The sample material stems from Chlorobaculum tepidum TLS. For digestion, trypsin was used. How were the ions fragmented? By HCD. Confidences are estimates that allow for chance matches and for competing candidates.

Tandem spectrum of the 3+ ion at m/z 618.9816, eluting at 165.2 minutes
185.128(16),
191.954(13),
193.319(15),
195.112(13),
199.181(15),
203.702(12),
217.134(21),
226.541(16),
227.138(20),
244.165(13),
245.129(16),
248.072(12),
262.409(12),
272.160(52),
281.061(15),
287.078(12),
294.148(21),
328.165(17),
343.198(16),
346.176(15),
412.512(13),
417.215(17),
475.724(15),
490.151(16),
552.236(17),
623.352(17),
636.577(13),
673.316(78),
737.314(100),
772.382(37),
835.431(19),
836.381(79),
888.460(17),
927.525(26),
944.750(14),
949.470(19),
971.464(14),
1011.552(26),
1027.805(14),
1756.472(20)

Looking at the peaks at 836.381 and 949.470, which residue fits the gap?
The separation is 113.089, consistent with leucine or isoleucine (L/I) at residue mass 113.084.

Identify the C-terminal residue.
Lysine (K)

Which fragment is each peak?
294.148,y2 +M[Oxidation]K
552.236,y4 +EE
737.314,y6 +GQ
836.381,y7 +V
949.470,y8 +I
272.160,b3 +SAL
343.198,b4 +A
835.431,b8
673.316,y6-CH4SO
772.382,y7-CH4SO
888.460,b9-H2O
244.165,a3
328.165,int PFT-H2O
346.176,int PFT
417.215,int PFTA

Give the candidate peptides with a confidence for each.
#1 SALAFPFTAIVGQEEM[Oxidation]K - confident, 99%

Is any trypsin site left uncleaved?
Count: 0.